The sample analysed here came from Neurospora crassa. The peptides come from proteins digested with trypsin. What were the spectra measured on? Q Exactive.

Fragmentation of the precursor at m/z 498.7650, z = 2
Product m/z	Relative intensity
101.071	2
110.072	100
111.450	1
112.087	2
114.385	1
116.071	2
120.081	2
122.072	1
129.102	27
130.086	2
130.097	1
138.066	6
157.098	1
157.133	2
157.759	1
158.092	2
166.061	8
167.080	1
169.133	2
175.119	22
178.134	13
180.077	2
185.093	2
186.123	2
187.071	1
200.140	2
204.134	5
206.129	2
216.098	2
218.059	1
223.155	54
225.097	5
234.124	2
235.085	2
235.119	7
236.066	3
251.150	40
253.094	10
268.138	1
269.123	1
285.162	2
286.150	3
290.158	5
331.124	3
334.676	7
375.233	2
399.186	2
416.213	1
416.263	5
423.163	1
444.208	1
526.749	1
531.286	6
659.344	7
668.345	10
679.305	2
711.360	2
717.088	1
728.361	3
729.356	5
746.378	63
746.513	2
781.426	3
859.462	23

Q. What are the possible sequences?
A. HLSGGELQR
Probability correct: 0.99

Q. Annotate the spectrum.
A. 101.071: Imm-Q; 110.072: Imm-H; 112.087: Imm-R-NH3; 158.092: y1-NH3; 175.119: y1; 187.071: int(GE); 223.155: a2; 251.150: b2; 286.150: y2-NH3; 331.124: int(SGGE); 416.263: y3; 659.344: y6; 728.361: y7-H2O; 729.356: y7-NH3; 746.378: y7; 859.462: y8